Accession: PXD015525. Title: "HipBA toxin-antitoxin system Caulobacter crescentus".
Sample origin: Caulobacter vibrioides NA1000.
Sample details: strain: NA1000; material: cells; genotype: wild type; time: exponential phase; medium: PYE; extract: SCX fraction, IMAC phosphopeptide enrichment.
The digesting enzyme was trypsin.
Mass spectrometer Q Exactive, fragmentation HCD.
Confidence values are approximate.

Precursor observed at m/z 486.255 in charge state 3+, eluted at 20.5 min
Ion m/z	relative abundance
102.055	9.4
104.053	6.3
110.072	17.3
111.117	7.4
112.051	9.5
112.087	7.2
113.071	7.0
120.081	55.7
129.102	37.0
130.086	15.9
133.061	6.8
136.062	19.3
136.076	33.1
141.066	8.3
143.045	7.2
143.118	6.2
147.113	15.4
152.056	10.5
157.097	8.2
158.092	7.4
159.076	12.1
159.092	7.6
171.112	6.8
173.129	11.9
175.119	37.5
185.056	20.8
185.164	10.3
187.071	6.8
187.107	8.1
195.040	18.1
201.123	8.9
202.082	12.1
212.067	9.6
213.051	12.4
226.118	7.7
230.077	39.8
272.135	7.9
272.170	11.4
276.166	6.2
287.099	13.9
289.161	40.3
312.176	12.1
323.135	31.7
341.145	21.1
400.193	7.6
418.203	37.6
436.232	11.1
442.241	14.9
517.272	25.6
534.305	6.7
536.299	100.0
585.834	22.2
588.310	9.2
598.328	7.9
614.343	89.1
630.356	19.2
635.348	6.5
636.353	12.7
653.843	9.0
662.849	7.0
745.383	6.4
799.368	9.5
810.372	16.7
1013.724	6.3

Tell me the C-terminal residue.
Arginine, symbol R.

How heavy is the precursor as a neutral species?
Applying (m/z − 1.00728) × 3 yields 1455.743 Da.

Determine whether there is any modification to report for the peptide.
No, none to report.

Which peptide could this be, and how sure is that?
DNGVGRLDLVENR [0.99]

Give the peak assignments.
102.06 imm(E), 112.09 imm(R-NH3), 129.10 int GV-CO, 157.10 int GV, 158.09 y1-NH3+, 175.12 y1+, 202.08 a2+, 212.07 b2-H2O+, 213.05 b2-NH3+, 230.08 b2+, 272.14 y2-NH3+, 287.10 b3+, 289.16 y2+, 400.19 y3-H2O+, 418.20 y3+, 442.24 int GRLD, 517.27 y4+, 536.30 y9++, 585.83 y10++, 614.34 y11++, 630.36 y5+, 662.85 y12-NH3++, 745.38 y6+, 810.37 b8-NH3+

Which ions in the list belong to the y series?
y1, y2, y3, y4, y5, y6, y9, y10 and y11.

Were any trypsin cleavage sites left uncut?
Yes, 1; the enzyme did not cut after R6.

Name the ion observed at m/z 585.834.
The peak at m/z 585.834 is y10++: the last 10 residues (VGRLDLVENR), charge 2+.